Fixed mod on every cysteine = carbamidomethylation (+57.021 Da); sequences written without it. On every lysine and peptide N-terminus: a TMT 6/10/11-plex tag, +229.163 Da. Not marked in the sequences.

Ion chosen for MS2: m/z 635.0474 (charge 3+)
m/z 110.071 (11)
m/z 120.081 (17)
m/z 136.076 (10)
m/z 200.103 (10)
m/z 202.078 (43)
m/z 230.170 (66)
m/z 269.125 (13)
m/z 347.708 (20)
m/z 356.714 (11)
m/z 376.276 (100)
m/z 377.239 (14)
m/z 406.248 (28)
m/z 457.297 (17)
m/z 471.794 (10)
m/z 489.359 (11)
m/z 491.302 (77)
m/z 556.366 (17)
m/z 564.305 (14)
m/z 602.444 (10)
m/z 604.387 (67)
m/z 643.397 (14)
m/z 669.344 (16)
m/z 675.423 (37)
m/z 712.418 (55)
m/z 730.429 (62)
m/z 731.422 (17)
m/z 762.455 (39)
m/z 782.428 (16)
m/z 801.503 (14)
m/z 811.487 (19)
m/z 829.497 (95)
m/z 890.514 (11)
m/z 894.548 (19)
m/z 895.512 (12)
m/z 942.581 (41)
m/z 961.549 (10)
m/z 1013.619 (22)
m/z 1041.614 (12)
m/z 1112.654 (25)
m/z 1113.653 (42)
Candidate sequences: {"INVSSVLAQSAIDK": "firm"}
Molecular formula: C78[13C]8H149N19[15N]2O26
Explained intensity: 68%
Cleavages seen: 12 of 13
Neutral mass: 1902.120 Da
Order not shown by the fragments: I1-N2
Matched peaks:
* 376.276 = y1
* 491.302 = y2
* 604.387 = y3
* 675.423 = y4
* 762.455 = y5
* 890.514 = y6
* 961.549 = y7
* 457.297 = b2
* 556.366 = b3
* 643.397 = b4
* 730.429 = b5
* 829.497 = b6
* 942.581 = b7
* 1013.619 = b8
* 712.418 = b5-H2O
* 811.487 = b6-H2O
* 801.503 = a6
* 200.103 = AQ internal
* 230.170 = cleaved tag

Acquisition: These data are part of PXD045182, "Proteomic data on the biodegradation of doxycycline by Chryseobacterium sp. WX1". Biological source: Chryseobacterium sp. P567. Conditions of this sample: strain: WX1; material: cells; time: 24 h; medium: doxycycline degradation medium. Proteolytic enzyme: trypsin. MS instrument: Orbitrap Exploris 480 | fragmentation: HCD.